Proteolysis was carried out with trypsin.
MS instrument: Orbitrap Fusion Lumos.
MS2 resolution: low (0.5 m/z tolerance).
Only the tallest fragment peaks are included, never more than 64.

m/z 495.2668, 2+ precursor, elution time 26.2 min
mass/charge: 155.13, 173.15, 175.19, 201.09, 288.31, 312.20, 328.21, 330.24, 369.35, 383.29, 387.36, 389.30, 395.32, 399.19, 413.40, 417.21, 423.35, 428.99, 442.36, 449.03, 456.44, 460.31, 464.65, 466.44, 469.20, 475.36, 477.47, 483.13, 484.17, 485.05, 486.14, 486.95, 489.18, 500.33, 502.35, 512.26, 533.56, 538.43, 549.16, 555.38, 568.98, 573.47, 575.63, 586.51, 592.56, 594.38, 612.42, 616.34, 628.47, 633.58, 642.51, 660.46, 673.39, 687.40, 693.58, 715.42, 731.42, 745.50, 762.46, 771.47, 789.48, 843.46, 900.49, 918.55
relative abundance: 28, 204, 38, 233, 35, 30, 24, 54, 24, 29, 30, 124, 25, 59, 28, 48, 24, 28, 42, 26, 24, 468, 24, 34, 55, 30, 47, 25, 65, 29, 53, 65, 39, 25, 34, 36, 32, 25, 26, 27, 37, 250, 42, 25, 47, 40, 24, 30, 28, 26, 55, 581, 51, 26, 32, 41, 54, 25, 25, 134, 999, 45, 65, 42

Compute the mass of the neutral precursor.
988.519 Da [(m/z − 1.00728) × 2].

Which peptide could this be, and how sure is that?
AEESIATIR
Estimated probability: 99%

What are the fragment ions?
173.15 a2, 175.19 y1, 201.09 b2, 288.31 y2, 312.20 b3-H2O, 330.24 b3, 389.30 y3, 399.19 b4-H2O, 417.21 b4, 442.36 y4-H2O, 460.31 y4, 512.26 b5-H2O, 555.38 y5-H2O, 573.47 y5, 642.51 y6-H2O, 660.46 y6, 771.47 y7-H2O, 789.48 y7, 900.49 y8-H2O, 918.55 y8

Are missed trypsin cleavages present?
Count: 0.